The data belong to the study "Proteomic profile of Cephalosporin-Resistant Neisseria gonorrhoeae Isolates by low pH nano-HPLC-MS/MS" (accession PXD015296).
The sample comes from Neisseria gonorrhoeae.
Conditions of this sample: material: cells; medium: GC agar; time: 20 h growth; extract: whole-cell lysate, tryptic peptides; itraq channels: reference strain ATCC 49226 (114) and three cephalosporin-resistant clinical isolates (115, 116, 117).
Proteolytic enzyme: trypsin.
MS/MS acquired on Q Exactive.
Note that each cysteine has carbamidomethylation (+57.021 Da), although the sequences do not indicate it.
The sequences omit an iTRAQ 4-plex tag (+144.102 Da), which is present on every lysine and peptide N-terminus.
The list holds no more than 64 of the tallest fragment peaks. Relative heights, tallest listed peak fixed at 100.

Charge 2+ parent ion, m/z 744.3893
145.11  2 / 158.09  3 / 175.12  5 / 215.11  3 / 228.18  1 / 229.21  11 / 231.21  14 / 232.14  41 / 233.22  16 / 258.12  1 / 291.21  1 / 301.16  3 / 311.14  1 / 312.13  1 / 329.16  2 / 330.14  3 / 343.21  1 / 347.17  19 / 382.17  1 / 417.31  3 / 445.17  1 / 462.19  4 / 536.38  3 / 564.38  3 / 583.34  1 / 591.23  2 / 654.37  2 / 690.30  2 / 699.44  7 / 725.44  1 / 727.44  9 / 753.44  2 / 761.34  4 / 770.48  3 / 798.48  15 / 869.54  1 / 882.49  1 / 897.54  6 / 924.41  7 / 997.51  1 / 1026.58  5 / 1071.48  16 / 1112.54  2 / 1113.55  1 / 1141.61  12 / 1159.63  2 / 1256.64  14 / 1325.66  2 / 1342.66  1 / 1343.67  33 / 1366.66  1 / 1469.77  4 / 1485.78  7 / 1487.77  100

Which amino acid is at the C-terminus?
Arginine, R.

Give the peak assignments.
175.12	y1 +R
232.14	y2 +G
347.17	y3 +N[Deamidated]
462.19	y4 +D
591.23	y5 +E
690.30	y6 +V
761.34	y7 +A
924.41	y8 +Y
1071.48	y9 +F
417.31	b1 +K
564.38	b2 +F
727.44	b3 +Y
798.48	b4 +A
897.54	b5 +V
1026.58	b6 +E
1141.61	b7 +D
1256.64	b8 +N[Deamidated]
158.09	y1-NH3
215.11	y2-NH3
329.16	y3-H2O
330.14	y3-NH3
445.17	y4-NH3
536.38	a2
699.44	a3
770.48	a4
1487.77	prec
311.14	internal FY
382.17	internal FYA
145.11	cleaved tag

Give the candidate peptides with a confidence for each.
1. KFYAVEDN[Deamidated]GR | 99%